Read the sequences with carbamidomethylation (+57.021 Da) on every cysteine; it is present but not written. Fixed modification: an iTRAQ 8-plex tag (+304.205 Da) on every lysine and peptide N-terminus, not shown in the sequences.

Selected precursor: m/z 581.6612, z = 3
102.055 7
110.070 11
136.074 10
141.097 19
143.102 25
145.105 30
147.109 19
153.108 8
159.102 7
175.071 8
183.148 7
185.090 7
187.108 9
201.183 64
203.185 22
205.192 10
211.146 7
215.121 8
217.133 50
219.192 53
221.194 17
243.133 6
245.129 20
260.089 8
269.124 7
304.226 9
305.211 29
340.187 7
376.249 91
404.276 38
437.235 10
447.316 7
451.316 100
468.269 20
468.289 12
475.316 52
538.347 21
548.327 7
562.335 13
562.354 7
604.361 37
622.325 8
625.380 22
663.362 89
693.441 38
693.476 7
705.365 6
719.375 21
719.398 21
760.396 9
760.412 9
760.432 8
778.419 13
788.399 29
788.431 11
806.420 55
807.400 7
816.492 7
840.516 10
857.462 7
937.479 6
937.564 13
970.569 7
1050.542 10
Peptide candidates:
- AVEN[+0.9840]SPFLEK (confidence 99%)
Modified residues: deamidation on N4
Error: -5.4 ppm
Share of listed intensity explained: 40%
Cleavages seen: 8 of 9
Precursor neutral mass: 1741.962 Da
Interpreted peaks:
y1+ +K	451.316
y3+ +LE	693.441
y4+ +F	840.516
y5+ +P	937.564
b1+ +A	376.249
b2+ +V	475.316
b3+ +E	604.361
b4+ +N[+0.9840]	719.398
b5+ +S	806.420
b7+ +PF	1050.542
y2-H2O+	562.354
b5-H2O+	788.399
a2+	447.316
a5+	778.419
immonium E	102.055
intact tag	305.211

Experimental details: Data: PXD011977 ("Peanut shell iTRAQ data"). organism=Arachis hypogaea. Experimental condition: run type: fraction series; material: shell; extract: high-pH reversed-phase peptide fraction; itraq channels: mixed treatment conditions. For digestion, trypsin was used. What were the spectra measured on? TripleTOF 5600.